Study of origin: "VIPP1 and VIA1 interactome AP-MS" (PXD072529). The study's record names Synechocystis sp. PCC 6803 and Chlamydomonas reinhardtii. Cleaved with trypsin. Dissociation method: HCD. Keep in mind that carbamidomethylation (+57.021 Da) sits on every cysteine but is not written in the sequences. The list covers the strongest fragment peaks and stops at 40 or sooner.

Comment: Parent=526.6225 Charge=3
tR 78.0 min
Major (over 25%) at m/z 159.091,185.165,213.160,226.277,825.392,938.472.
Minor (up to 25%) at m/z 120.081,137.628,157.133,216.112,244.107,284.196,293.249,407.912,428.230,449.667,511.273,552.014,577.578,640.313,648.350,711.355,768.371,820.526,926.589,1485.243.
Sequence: VLALGWLGGAEAGHAR (99%)
PTMs: none; Monoisotopic mass: 1576.8474 Da; Share of listed intensity explained: 62%; Backbone bonds with an ion: 8 of 15; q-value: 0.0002
Explained peaks: 511.273 [y5] | 640.313 [y6] | 711.355 [y7] | 768.371 [y8] | 825.392 [y9] | 938.472 [y10] | 213.160 [b2] | 284.196 [b3] | 185.165 [a2] | 216.112 [internal GW-CO] | 244.107 [internal GW] | 428.230 [internal ALGW] | 159.091 [W immonium]